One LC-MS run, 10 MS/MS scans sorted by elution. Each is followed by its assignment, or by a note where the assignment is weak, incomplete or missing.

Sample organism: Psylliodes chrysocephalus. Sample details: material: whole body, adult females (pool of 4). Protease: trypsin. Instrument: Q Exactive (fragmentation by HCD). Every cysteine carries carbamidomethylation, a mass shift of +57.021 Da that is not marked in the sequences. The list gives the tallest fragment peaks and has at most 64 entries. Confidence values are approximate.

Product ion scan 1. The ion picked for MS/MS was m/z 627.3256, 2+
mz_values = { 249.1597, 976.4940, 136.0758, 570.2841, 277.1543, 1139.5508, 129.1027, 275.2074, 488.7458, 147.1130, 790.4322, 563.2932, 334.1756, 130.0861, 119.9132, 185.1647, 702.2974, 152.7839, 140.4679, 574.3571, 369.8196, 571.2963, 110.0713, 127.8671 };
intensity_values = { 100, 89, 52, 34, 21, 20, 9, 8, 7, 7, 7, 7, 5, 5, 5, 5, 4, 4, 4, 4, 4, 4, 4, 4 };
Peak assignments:
y1-H2O 129.1027
y1-NH3 130.0861
immonium Y 136.0758
y1 147.1130
a2 249.1597
y2 275.2074
b2 277.1543
b3 334.1756
y9^2 488.7458
y10^2 570.2841
y5 574.3571
y7 790.4322
y9 976.4940
y10 1139.5508
Proposed peptides:
#1 IYGETDEAVKK selected as M+1 (99%)
Taxon: Psylliodes chrysocephalus

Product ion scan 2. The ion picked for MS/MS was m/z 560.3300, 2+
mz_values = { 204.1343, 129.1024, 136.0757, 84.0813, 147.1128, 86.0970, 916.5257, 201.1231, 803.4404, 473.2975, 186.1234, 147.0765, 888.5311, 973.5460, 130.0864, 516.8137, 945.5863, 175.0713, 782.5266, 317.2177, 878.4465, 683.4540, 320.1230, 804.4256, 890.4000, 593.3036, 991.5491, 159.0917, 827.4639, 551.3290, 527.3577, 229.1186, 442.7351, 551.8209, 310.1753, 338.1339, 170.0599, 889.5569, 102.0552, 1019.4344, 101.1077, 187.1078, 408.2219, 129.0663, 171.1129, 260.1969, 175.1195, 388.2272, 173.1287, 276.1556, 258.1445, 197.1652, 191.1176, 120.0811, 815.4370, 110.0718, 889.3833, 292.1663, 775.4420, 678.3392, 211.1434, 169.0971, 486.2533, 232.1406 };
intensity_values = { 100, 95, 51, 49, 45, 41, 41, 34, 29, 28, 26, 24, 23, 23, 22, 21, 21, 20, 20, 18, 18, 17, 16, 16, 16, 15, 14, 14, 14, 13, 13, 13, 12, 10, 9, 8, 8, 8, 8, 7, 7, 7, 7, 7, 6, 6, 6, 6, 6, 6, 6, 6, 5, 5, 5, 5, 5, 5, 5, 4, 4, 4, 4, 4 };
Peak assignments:
immonium K-NH3 84.0813
immonium L/I 86.0970
immonium K 101.1077
y1-H2O 129.1024
y1-NH3 130.0864
immonium Y 136.0757
a2 147.0765
y1 147.1128
int(IG) 171.1129
b2 175.0713
y2-H2O 186.1234
y2-NH3 187.1078
y2 204.1343
int(PL) 211.1434
y3 317.2177
b3-H2O 320.1230
b3 338.1339
y8^2 473.2975
y9^2 516.8137
y5 527.3577
prec-H2O^2 551.3290
prec-NH3^2 551.8209
b5 593.3036
y6 683.4540
a7 775.4420
y7 782.5266
b7 803.4404
a8 888.5311
b8 916.5257
y8 945.5863
b9 973.5460
Proposed peptides:
#1 SSYVRPLIGK (99%)
Precursor mass error: +0.6 ppm
Taxon: Psylliodes chrysocephalus
Specificity: one end was not made by the enzyme

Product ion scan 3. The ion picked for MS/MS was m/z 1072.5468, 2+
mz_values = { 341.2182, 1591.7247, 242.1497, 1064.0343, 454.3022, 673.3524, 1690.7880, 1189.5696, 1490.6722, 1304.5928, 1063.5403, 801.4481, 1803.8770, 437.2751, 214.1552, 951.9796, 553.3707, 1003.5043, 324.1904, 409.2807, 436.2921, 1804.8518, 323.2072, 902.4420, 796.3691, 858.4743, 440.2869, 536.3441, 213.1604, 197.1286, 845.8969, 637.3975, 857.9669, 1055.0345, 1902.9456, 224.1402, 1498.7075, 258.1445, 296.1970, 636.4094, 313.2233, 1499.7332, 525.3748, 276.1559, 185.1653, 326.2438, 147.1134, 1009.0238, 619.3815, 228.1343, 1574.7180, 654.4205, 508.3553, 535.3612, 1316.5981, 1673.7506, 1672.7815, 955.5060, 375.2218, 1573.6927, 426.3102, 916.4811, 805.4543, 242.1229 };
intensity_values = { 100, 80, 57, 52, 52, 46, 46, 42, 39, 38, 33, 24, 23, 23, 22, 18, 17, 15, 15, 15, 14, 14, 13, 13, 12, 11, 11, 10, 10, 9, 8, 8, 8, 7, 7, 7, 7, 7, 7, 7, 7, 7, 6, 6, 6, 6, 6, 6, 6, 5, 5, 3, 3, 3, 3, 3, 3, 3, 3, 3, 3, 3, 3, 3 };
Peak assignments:
y1 147.1134
int(LV-CO) 185.1653
int(LV) 213.1604
a2 214.1552
b2-H2O 224.1402
b2 242.1497
y2-H2O 258.1445
y2 276.1559
a3 313.2233
b3-H2O 323.2072
b3-NH3 324.1904
int(LVI) 326.2438
b3 341.2182
y3 375.2218
a4 426.3102
b4-H2O 436.2921
b4-NH3 437.2751
b4 454.3022
a5 525.3748
b5-H2O 535.3612
b5-NH3 536.3441
b5 553.3707
b6-H2O 636.4094
b6-NH3 637.3975
b6 654.4205
y6 673.3524
y14^2 796.3691
y7 801.4481
y15^2 845.8969
y16^2 902.4420
y8 916.4811
y17^2 951.9796
y9 1003.5043
prec-H2O^2 1063.5403
prec-NH3^2 1064.0343
y11 1189.5696
y12 1304.5928
y13 1490.6722
y14 1591.7247
y15-H2O 1672.7815
y15-NH3 1673.7506
y15 1690.7880
y16 1803.8770
y17 1902.9456
Proposed peptides:
#1 QLVIVTWDGESDKPSNVEK (75%)
#2 another sequence or form (25%)

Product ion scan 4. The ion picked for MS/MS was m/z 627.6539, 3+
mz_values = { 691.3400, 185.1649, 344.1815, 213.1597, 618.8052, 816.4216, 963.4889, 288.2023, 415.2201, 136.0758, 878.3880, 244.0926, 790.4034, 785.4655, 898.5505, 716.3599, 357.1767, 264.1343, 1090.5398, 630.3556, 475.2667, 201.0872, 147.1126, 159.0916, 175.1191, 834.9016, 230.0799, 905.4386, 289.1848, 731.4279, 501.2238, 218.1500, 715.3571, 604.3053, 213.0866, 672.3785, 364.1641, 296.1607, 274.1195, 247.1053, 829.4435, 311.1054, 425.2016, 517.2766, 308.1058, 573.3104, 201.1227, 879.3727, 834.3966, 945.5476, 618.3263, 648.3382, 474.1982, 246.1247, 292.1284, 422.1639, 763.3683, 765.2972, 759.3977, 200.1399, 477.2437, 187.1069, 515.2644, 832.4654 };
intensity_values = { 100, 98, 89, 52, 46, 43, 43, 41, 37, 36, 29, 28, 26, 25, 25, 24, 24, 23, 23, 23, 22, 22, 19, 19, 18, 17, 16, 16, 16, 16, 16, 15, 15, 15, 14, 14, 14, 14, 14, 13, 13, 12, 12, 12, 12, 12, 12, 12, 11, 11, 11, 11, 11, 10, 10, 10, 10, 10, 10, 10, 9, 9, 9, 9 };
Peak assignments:
immonium Y 136.0758
y1 147.1126
immonium W 159.0916
a2 185.1649
y2-H2O 200.1399
y2-NH3 201.1227
b2 213.1597
y2 218.1500
y3 289.1848
int(SEWA) 474.1982
y4 475.2667
y5 604.3053
y6 691.3400
y7 790.4034
y14^2 834.3966
y14^2+i 834.9016
y8 905.4386
b9 1090.5398
Proposed peptides:
#1 LVIKEDYNDVSEWAAK selected as M+1 (99%)
Taxon: Psylliodes chrysocephalus

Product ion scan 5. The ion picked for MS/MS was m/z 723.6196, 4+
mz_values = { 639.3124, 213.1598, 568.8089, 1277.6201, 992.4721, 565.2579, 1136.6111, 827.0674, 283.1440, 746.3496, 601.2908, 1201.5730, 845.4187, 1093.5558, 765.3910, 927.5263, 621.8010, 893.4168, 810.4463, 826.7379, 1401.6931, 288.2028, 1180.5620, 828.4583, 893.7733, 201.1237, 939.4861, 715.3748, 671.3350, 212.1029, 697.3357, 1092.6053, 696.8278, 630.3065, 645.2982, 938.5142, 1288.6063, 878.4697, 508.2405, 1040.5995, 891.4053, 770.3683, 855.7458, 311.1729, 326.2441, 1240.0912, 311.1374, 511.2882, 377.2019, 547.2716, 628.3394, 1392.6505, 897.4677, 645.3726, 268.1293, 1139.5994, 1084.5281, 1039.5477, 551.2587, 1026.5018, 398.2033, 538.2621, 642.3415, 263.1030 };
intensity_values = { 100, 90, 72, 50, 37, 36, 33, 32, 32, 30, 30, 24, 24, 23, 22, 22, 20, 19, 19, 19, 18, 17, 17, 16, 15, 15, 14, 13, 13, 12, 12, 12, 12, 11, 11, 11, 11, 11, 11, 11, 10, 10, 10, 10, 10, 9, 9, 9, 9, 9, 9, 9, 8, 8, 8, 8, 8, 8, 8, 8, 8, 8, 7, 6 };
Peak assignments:
int(LS) 201.1237
int(PN) 212.1029
b2 213.1598
int(FD) 263.1030
int(PNV) 311.1729
b3 326.2441
y3 377.2019
int(SPNV) 398.2033
y4 508.2405
y9-H2O^2 538.2621
y9^2 547.2716
y11-H2O^2 630.3065
y11^2 639.3124
y5 645.2982
y12^2 696.8278
y12^2+i 697.3357
y6 746.3496
y13^2 770.3683
y21^3 826.7379
y21^3+i 827.0674
y7 845.4187
y22^3 855.7458
y8 992.4721
y18^2 1084.5281
b10-NH3 1092.6053
y10 1180.5620
y11 1277.6201
y12 1392.6505
Proposed peptides:
#1 IVLSPNVKEELEFDPSTFVTHMTEK selected as M+1 (90%)
#2 IVLSPN[+0.9840]VKEELEFDPSTFVTHMTEK (5%)
Taxon: Psylliodes chrysocephalus

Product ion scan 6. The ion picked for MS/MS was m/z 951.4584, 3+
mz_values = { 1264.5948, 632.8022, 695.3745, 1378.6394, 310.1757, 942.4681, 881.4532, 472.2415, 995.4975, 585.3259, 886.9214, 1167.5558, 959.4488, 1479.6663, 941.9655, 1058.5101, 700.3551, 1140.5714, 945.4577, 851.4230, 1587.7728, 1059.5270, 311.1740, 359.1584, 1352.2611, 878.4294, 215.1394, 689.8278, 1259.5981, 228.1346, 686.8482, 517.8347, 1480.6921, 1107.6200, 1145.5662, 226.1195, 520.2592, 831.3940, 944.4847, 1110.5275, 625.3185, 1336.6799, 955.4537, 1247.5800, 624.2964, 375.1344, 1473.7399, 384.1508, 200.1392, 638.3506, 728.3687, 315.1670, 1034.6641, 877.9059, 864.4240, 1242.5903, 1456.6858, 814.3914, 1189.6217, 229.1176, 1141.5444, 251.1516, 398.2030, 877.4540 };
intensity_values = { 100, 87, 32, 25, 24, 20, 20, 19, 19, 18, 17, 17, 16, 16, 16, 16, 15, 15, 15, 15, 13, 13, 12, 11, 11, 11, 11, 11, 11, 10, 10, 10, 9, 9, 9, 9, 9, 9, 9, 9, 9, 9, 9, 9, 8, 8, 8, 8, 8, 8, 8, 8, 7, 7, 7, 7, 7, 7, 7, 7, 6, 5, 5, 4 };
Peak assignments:
int(QV-CO) 200.1392
int(LT) 215.1394
b2-H2O 226.1195
int(QV) 228.1346
int(DI) 229.1176
y2 310.1757
int(QVS) 315.1670
b3 359.1584
int(DMQ) 375.1344
int(NPGD) 384.1508
b4 472.2415
b5 585.3259
y11-NH3^2 624.2964
y11^2 632.8022
y5 638.3506
b12^2 686.8482
y12^2 689.8278
y6 695.3745
b6 700.3551
b13-H2O^2 728.3687
b7 831.3940
y7-NH3 864.4240
y7 881.4532
prec-NH3^3 945.4577
b8 959.4488
y8 995.4975
b9 1058.5101
y9 1110.5275
b10 1145.5662
y10 1167.5558
b11-NH3 1242.5903
y11-NH3 1247.5800
b11 1259.5981
y11 1264.5948
y12 1378.6394
b13-NH3 1456.6858
b13 1473.7399
y13 1479.6663
b14 1587.7728
Proposed peptides:
#1 DKDIIDMQVSNLTNPGDNWGSQIYK selected as M+1 (99%)
Taxon: Psylliodes chrysocephalus

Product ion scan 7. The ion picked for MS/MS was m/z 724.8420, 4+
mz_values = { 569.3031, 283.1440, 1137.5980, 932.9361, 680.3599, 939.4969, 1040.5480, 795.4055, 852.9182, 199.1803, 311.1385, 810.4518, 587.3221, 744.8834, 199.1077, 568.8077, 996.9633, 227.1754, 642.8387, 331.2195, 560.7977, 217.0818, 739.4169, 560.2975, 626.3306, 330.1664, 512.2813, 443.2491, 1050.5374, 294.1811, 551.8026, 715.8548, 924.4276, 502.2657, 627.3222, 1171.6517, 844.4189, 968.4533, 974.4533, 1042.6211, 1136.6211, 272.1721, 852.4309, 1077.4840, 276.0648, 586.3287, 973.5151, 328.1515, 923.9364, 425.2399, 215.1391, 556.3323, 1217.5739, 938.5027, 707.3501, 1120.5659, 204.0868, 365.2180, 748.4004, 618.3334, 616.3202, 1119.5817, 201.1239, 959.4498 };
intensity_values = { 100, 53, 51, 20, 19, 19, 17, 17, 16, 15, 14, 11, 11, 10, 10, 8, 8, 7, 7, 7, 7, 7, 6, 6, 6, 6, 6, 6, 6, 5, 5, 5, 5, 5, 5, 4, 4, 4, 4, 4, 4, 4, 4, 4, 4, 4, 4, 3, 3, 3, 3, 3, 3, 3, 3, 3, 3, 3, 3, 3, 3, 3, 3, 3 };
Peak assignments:
a2 199.1803
b2 227.1754
int(ISE) 330.1664
y2 331.2195
b4-H2O 425.2399
b4 443.2491
y10^2 502.2657
y11^2 551.8026
b5 556.3323
y12^2 587.3221
y13^2 680.3599
y14^2 744.8834
y15^2 795.4055
y16^2 852.9182
y17-H2O^2 923.9364
y17-NH3^2 924.4276
y17^2 932.9361
b9 959.4498
y18^2 968.4533
y19^2 996.9633
Proposed peptides:
#1 LISEIADCGACDTEWAVAVASAASDRR selected as M+2 (99%)
Taxon: Psylliodes chrysocephalus

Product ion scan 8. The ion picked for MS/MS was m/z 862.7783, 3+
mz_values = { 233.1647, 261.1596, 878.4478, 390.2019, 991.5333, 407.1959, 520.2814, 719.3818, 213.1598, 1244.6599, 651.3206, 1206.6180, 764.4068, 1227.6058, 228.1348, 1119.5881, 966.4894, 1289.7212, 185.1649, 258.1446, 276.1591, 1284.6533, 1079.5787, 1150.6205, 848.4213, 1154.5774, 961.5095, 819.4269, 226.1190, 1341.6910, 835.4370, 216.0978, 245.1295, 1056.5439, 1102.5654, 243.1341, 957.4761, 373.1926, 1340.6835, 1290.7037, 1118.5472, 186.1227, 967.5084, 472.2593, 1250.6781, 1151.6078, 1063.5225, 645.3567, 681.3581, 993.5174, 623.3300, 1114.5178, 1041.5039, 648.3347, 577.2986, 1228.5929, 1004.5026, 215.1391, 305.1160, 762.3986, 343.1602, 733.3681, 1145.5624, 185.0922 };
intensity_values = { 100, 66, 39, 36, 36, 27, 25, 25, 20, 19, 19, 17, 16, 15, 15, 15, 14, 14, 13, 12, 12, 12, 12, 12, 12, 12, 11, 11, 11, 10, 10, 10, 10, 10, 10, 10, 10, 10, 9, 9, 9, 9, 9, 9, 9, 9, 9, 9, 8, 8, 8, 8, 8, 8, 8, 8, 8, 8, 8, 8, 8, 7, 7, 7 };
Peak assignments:
int(GK) 186.1227
int(LE-CO) 215.1391
int(SQ) 216.0978
int(LN) 228.1348
a2 233.1647
int(LE) 243.1341
int(LM) 245.1295
y2-H2O 258.1446
b2 261.1596
y2 276.1591
b3 390.2019
y3 407.1959
int(LNLM) 472.2593
y4 520.2814
y5 651.3206
b13^2 733.3681
y6 764.4068
y7 878.4478
b8 966.4894
b17^2 967.5084
y8 991.5333
y17-NH3^2 1004.5026
b9 1079.5787
y9-NH3 1102.5654
y9 1119.5881
b10 1150.6205
y10 1206.6180
Proposed peptides:
#1 FLEIGKYDLANNSQLNLMLMEK selected as M+2 (99%)
Taxon: Psylliodes chrysocephalus

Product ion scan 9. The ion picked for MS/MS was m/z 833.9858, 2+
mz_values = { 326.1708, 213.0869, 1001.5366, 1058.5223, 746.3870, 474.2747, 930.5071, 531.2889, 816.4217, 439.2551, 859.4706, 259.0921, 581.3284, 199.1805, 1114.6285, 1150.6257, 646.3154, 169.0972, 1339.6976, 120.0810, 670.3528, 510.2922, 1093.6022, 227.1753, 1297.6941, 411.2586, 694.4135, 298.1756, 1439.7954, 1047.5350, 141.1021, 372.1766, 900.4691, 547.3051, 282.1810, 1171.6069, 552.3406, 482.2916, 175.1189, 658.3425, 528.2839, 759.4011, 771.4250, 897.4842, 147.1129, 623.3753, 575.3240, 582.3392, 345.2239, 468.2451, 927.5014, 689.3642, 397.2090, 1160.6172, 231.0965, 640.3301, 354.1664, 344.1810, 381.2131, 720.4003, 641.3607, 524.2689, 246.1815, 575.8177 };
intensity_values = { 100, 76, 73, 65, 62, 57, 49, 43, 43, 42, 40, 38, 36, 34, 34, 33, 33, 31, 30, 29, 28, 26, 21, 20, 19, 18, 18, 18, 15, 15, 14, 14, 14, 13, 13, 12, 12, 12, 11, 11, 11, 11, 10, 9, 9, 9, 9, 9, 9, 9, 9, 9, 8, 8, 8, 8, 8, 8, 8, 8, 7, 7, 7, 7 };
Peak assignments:
y1 147.1129
a2 199.1805
b2 227.1753
y2 246.1815
int(LPD) 326.1708
a4 411.2586
b4 439.2551
y4 474.2747
int(PDILA) 510.2922
b5 552.3406
y5 575.3240
int(PDILAA) 581.3284
y6 689.3642
y14^2 720.4003
y7 746.3870
y8 859.4706
y9 930.5071
y10 1001.5366
y11 1114.6285
y14 1439.7954
Proposed peptides:
#1 ILPDILAAIGNTPMVK selected as M+1 (99%)
Taxon: Psylliodes chrysocephalus

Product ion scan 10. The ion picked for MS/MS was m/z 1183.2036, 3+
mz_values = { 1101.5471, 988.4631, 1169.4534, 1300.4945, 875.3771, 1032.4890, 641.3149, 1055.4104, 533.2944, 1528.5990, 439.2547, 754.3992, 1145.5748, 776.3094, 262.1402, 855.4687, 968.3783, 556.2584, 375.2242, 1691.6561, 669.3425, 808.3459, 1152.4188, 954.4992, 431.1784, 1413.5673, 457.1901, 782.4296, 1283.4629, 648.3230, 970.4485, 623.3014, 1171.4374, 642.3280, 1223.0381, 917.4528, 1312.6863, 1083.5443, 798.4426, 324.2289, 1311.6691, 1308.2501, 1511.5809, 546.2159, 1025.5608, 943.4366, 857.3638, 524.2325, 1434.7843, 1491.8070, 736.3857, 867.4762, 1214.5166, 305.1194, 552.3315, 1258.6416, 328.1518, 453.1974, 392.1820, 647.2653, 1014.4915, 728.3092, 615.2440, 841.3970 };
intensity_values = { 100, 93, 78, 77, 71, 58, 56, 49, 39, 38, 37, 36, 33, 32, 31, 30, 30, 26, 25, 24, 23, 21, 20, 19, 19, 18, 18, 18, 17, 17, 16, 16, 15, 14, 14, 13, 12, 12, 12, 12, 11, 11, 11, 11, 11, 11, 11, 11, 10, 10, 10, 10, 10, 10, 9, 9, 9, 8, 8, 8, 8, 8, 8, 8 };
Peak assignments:
y2 262.1402
int(ILP) 324.2289
int(PET) 328.1518
y3 375.2242
int(DLY) 392.1820
int(LDSD) 431.1784
int(PLLD) 439.2547
int(PETE) 457.1901
y5 533.2944
b5 546.2159
int(PETEV) 556.2584
int(PLLDSD) 641.3149
b6 647.2653
y6 648.3230
int(PETEVI) 669.3425
b7 776.3094
y7 808.3459
b8-H2O 857.3638
b8 875.3771
y8 968.3783
b9-H2O 970.4485
b9 988.4631
y9 1055.4104
b10-H2O 1083.5443
b10 1101.5471
y10-NH3 1152.4188
y10 1169.4534
y21-NH3^2 1214.5166
y21^2 1223.0381
y11-NH3 1283.4629
y11 1300.4945
b12 1311.6691
y12 1413.5673
y13-NH3 1511.5809
y13 1528.5990
y14 1691.6561
Proposed peptides:
#1 FGDPETEVILPLLDSDLYDIMNSCCDGTLDK selected as M+2 (99%)
Taxon: Psylliodes chrysocephalus